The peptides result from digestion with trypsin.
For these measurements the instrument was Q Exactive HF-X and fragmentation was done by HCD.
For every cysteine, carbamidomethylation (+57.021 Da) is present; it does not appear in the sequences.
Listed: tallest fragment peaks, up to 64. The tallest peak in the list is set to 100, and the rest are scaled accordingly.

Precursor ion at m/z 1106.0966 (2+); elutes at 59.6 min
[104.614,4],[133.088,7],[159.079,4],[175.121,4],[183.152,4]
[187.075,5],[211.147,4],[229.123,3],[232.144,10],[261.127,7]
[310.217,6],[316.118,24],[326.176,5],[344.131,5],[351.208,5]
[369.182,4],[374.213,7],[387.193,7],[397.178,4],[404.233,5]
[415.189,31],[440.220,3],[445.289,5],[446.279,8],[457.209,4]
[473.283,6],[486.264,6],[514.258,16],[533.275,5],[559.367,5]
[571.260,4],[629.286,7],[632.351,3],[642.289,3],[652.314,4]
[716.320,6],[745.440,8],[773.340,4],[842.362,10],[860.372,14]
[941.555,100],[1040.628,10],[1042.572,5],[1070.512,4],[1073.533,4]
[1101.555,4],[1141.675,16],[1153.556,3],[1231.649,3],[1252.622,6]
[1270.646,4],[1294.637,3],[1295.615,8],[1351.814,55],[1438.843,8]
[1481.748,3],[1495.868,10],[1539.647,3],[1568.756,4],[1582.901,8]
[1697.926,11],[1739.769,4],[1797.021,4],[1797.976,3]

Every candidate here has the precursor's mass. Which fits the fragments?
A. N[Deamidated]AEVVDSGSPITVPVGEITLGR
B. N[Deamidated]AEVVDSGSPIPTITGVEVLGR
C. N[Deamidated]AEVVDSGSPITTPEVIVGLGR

Answer: A
The matched b and y ions number 21 for A, 17 for B and 18 for C.

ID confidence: 0.99
Peak annotations: a2 159.08, y1 175.12, int(PI-28) 183.15, b2 187.08, int(PI) 211.15, int(EV) 229.12, y2 232.14, b3 316.12, a4 387.19, b4-18 397.18, b4 415.19, y4 446.28, a5 486.26, b5 514.26, y5 559.37, b6 629.29, b7 716.32, b8 773.34, b9-18 842.36, b9 860.37, y9 941.56, y10 1040.63, b11 1070.51, y11 1141.68, b12-18 1153.56, b13-18 1252.62, y13 1351.81, y14 1438.84, y15 1495.87, y16 1582.90, y17 1697.93